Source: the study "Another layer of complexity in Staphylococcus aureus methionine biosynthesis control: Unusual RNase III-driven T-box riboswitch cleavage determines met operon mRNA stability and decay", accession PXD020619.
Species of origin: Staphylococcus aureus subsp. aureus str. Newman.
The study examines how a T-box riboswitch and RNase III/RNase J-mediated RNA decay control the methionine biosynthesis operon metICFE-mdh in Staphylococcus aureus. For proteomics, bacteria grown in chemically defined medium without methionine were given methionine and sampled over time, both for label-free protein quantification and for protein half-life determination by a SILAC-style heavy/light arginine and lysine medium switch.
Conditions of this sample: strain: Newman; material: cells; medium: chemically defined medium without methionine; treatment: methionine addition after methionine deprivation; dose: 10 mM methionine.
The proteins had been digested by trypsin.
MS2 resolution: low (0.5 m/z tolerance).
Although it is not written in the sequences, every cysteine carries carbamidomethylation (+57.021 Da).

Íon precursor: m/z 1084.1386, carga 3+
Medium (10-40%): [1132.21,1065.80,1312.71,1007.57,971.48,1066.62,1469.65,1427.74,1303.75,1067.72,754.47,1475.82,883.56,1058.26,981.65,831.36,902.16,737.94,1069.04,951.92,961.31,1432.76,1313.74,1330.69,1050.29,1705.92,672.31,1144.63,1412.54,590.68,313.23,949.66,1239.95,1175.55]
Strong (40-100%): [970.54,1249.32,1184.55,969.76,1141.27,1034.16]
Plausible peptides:
- YHADK[+8.0142]ETQYAQMADYDQTISEYYDQR[+10.0083] (confidence 99%)
Theoretical neutral mass: 3249.3952 Da; Matched intensity: 71%; Bond coverage: 16 of 25; Protein: NADPH-dependent oxidoreductase (nfrA, Q99WJ6); Residues: 189-214; Protein's organism: Staphylococcus aureus; Precursor neutral mass: 3249.394 Da; Stretches of unproven order: Y1-H2, A3-Q8, A10-Q11, T18-I19, Q25-R26
Peaks accounted for: 313.23: y2 | 672.31: b11++ | 737.94: b12++ | 754.47: y5 | 831.36: b14++ | 883.56: y6 | 969.76: b16++ | 970.54: y7 | 971.48: y7 isotope | 981.65: b8 | 1034.16: b17++ | 1132.21: b19-H2O++ | 1141.27: b19++ | 1144.63: b9 | 1175.55: b20-H2O++ | 1184.55: y9 | 1249.32: b21++ | 1312.71: y10 | 1313.74: y10 isotope | 1330.69: b22++ | 1412.54: b23++ | 1427.74: y11 | 1469.65: b24++ | 1475.82: y24++ | 1705.92: y13